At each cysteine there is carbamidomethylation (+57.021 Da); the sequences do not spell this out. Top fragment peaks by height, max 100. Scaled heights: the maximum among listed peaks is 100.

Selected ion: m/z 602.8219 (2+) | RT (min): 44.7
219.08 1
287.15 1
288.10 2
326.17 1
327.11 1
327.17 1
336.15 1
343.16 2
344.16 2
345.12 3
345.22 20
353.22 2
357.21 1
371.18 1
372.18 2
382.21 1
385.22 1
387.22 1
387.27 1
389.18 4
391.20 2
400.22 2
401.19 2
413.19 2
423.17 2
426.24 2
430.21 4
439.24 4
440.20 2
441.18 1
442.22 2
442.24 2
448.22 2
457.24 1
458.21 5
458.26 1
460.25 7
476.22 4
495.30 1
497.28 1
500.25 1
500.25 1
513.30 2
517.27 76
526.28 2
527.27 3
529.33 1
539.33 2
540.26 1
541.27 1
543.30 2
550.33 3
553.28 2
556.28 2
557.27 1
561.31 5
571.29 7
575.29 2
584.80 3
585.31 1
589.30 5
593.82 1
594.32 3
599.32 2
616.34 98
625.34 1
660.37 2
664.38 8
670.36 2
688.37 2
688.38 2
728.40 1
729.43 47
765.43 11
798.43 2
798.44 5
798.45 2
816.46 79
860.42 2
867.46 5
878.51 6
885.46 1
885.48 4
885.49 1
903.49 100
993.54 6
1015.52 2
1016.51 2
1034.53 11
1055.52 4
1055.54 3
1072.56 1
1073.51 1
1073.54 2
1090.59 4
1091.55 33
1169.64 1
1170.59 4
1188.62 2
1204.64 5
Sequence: LGMSSLVGDIGR - 99%
Explained intensity: 78%
Backbone bonds with an ion: 9 of 11
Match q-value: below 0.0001
Precursor neutral mass: 1203.629 Da
Peak annotations:
* 219.08 = internal MS
* 343.16 = internal GDIG
* 345.22 = y3
* 357.21 = internal SLVG
* 371.18 = b4-H2O
* 387.22 = internal SSLV
* 389.18 = b4
* 400.22 = y8-NH3^2+
* 442.24 = y4-H2O
* 448.22 = a5
* 458.21 = b5-H2O
* 460.25 = y4
* 476.22 = b5
* 500.25 = y5-NH3
* 517.27 = y5
* 561.31 = a6
* 571.29 = b6-H2O
* 589.30 = b6
* 593.82 = precursor-H2O^2+
* 599.32 = y6-NH3
* 616.34 = y6
* 660.37 = a7
* 670.36 = b7-H2O
* 688.37 = b7
* 729.43 = y7
* 798.44 = y8-H2O
* 816.46 = y8
* 860.42 = b9
* 885.48 = y9-H2O
* 903.49 = y9
* 1016.51 = y10-H2O
* 1034.53 = y10
* 1073.54 = y11-H2O
* 1091.55 = y11
* 1204.64 = precursor

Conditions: Sample origin: Chryseobacterium nematophagum. Recorded for this sample: material: culture supernatant (secreted proteins); genotype: wild type; time: overnight culture; extract: TCA precipitation. The digesting enzyme was trypsin. The measurements were made on timsTOF HT.